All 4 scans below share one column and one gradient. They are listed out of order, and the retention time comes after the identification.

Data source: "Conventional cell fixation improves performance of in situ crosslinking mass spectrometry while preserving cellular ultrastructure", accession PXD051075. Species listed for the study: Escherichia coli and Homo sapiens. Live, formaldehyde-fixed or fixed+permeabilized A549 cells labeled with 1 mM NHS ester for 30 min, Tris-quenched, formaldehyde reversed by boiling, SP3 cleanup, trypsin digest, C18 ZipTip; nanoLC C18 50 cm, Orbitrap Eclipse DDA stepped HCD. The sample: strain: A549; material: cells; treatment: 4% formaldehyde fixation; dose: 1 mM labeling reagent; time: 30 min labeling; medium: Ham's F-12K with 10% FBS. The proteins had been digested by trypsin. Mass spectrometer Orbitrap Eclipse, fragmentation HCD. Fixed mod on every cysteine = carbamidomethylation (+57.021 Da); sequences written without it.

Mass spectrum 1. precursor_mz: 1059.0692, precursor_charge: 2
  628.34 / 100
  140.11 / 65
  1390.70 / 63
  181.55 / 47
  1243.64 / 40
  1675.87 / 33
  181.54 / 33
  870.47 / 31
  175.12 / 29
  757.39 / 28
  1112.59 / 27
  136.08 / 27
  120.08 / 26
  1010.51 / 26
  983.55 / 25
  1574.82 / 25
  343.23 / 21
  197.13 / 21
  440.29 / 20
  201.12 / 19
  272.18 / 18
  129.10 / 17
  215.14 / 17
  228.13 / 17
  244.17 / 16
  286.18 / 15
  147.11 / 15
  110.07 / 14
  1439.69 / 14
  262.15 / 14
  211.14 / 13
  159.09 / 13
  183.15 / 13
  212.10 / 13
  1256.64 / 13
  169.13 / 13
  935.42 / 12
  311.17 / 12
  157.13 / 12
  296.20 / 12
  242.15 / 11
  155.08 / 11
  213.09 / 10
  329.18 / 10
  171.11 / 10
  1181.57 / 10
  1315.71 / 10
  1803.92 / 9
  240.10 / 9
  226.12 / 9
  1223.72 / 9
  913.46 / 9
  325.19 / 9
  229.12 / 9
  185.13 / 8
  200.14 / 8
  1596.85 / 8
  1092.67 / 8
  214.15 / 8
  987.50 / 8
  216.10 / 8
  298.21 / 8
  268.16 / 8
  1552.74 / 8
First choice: LTVQTK(prop)FMELLEPLNER
Confidence in the match: 0.90
Competing matches: none in contention
Assigned peaks: {"175.12": "y1+", "628.34": "y5+", "757.39": "y6+", "870.47": "y7+", "983.55": "y8+", "1112.59": "y9+", "1243.64": "y10+", "1390.70": "y11+", "1574.82": "y12+", "1675.87": "y13+", "1803.92": "y14+", "215.14": "b2+", "197.13": "b2-H2O+", "296.20": "b3-H2O+", "183.15": "internal-PL-CO", "200.14": "internal-VQ-CO", "201.12": "internal-TV", "211.14": "internal-PL", "228.13": "internal-VQ", "268.16": "internal-TK(prop)-H2O", "286.18": "internal-TK(prop)", "311.17": "internal-TVQ-H2O", "325.19": "internal-PLN", "329.18": "internal-TVQ", "120.08": "immonium F"}
RT: 200.9 min

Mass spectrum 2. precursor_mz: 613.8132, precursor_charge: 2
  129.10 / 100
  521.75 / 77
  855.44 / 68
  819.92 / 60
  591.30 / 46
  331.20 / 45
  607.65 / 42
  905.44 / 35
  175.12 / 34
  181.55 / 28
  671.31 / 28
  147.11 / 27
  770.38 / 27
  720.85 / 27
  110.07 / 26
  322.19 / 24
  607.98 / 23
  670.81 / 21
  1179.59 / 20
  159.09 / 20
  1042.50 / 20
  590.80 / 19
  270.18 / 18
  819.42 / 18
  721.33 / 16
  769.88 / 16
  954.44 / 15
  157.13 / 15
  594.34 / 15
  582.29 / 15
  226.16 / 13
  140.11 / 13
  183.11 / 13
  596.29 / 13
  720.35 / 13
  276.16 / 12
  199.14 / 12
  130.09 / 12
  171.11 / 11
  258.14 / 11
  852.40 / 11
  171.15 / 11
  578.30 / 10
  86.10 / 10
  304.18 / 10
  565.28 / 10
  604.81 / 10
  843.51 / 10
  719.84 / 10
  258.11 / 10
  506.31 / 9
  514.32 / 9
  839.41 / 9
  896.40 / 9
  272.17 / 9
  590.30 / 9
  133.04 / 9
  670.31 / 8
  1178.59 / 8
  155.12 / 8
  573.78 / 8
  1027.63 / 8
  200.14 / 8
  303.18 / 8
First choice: AIHK(prop)EGCVEK
Confidence in the match: 0.90
Competing matches: none in contention
Assigned peaks: {"147.11": "y1+", "276.16": "y2+", "721.33": "y6+", "905.44": "y7+", "1042.50": "y8+", "521.75": "y8++", "578.30": "y9++", "322.19": "b3+", "506.31": "b4+", "852.40": "b7+", "129.10": "y1-H2O+", "130.09": "y1-NH3+", "258.14": "y2-H2O+", "304.18": "b3-H2O+", "157.13": "a2+", "604.81": "parent-H2O++", "86.10": "immonium L/I", "110.07": "immonium H", "133.04": "immonium C(cam)"}
RT: 20.3 min

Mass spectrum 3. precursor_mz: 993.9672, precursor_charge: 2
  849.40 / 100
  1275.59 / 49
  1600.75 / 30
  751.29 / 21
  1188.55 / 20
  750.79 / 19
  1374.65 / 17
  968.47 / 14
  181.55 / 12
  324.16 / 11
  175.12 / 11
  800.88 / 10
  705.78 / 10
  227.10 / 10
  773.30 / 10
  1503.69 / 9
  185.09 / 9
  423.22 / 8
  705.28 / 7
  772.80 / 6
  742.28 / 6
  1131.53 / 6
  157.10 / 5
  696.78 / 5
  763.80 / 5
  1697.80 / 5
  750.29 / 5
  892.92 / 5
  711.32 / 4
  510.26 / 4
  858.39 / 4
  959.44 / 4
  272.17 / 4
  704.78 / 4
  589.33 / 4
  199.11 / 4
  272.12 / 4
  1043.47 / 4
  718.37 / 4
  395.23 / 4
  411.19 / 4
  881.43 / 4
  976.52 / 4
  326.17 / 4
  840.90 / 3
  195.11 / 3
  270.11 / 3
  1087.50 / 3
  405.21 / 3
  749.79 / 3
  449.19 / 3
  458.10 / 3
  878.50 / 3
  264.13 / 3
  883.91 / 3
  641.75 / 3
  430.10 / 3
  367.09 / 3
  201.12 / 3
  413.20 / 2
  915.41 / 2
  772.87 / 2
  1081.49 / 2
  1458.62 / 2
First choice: TTSPPEVSGYSYEK(prop)TER
Confidence in the match: 0.90
Competing matches: none in contention
Assigned peaks: {"175.12": "y1+", "405.21": "y3+", "589.33": "y4+", "718.37": "y5+", "881.43": "y6+", "968.47": "y7+", "1131.53": "y8+", "1188.55": "y9+", "1275.59": "y10+", "1374.65": "y11+", "1503.69": "y12+", "1600.75": "y13+", "800.88": "y13++", "1697.80": "y14+", "849.40": "y14++", "892.92": "y15++", "840.90": "y14-NH3++", "883.91": "y15-H2O++", "185.09": "b2-H2O+", "272.12": "b3-H2O+", "195.11": "internal-PP", "199.11": "internal-PE-CO", "227.10": "internal-PE", "324.16": "internal-PPE", "326.17": "internal-PEV", "411.19": "internal-SPPE", "413.20": "internal-PEVS", "423.22": "internal-PPEV", "510.26": "internal-PPEVS"}
RT: 84.3 min

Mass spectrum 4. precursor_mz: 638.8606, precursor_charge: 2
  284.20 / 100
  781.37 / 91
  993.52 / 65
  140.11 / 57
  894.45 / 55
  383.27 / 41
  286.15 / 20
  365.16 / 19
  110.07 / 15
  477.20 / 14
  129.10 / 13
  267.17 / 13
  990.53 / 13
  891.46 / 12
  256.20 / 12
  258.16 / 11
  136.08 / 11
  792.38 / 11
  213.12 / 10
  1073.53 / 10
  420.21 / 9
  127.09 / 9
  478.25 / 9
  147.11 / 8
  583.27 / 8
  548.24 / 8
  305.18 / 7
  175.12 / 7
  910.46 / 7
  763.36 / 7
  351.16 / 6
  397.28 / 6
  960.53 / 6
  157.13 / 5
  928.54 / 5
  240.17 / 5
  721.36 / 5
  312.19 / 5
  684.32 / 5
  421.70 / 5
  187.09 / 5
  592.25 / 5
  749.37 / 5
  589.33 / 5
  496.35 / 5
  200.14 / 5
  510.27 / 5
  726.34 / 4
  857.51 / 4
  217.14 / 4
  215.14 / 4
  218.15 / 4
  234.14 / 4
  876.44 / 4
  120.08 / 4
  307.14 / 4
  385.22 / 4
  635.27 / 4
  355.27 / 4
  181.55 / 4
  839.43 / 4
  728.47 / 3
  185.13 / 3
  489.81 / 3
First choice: VK(prop)VLPTYDASK
Confidence in the match: 0.90
Competing matches: none in contention
Assigned peaks: {"147.11": "y1+", "234.14": "y2+", "305.18": "y3+", "420.21": "y4+", "583.27": "y5+", "684.32": "y6+", "781.37": "y7+", "894.45": "y8+", "993.52": "y9+", "589.33": "y10++", "284.20": "b2+", "383.27": "b3+", "496.35": "b4+", "857.51": "b7+", "129.10": "y1-H2O+", "763.36": "y7-H2O+", "876.44": "y8-H2O+", "267.17": "b2-NH3+", "256.20": "a2+", "355.27": "a3+", "312.19": "internal-LPT", "397.28": "internal-K(prop)VL", "477.20": "internal-PTYD", "548.24": "internal-PTYDA", "635.27": "internal-PTYDAS", "136.08": "immonium Y"}
RT: 80.3 min